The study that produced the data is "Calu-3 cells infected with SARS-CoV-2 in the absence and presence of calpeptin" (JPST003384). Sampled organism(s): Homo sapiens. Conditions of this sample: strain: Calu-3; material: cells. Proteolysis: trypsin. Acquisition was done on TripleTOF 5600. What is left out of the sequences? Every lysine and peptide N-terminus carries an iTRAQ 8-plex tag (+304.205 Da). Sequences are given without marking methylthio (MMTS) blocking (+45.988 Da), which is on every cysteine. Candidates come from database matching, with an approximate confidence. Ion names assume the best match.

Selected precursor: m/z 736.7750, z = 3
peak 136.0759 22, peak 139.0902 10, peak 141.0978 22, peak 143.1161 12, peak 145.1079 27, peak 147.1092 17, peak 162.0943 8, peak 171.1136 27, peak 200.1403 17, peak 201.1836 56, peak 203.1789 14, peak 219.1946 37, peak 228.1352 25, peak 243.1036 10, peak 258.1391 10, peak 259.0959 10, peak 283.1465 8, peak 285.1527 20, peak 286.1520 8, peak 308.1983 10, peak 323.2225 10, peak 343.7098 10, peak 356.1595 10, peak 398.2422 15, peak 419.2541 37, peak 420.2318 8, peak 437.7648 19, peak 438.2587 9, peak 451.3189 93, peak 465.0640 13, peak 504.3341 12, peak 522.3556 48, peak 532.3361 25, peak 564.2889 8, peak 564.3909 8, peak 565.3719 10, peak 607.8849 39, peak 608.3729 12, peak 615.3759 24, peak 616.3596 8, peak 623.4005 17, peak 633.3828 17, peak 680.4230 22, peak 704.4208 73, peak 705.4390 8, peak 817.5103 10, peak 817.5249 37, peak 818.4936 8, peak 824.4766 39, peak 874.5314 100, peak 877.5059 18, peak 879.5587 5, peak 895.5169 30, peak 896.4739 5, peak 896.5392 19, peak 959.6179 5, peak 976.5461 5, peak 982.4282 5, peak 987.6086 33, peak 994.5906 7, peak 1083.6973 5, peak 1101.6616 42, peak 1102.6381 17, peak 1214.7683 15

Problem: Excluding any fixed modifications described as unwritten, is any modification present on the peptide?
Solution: None.

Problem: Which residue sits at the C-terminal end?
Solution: Lysine, K.

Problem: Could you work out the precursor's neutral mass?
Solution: 2207.303 Da. Working: subtract the proton mass 1.00728 from the m/z, then multiply by 3.

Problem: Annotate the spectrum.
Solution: 451.3189: y(1) +K, 522.3556: y(2) +A, 623.4005: y(3) +T, 680.4230: y(4) +G, 824.4766: y(6) +SG, 895.5169: y(7) +A, 994.5906: y(8) +V, 419.2541: b(1) +N, 532.3361: b(2) +L, 633.3828: b(3) +T, 704.4208: b(4) +A, 817.5103: b(5) +L, 874.5314: b(6) +G, 987.6086: b(7) +L, 1101.6616: b(8) +N, 877.5059: y(7)-H2O, 615.3759: b(3)-H2O, 616.3596: b(3)-NH3, 959.6179: a(7), 143.1161: internal-LG-CO, 171.1136: internal-LG, 200.1403: internal-LN-CO, 228.1352: internal-LN, 285.1527: internal-GLN, 398.2422: internal-LGLN

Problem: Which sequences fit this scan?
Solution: NLTALGLNLVASGGTAK
Certainty: 0.99

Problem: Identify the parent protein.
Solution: Bifunctional purine biosynthesis protein ATIC (ATIC, P31939), residues 23 to 39.

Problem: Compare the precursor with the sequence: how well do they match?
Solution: The error is -3.0 ppm relative to the theoretical m/z of 736.7772.

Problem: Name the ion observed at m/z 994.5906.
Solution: m/z 994.5906 represents y(8), namely the last 8 residues (VASGGTAK), charge 1+.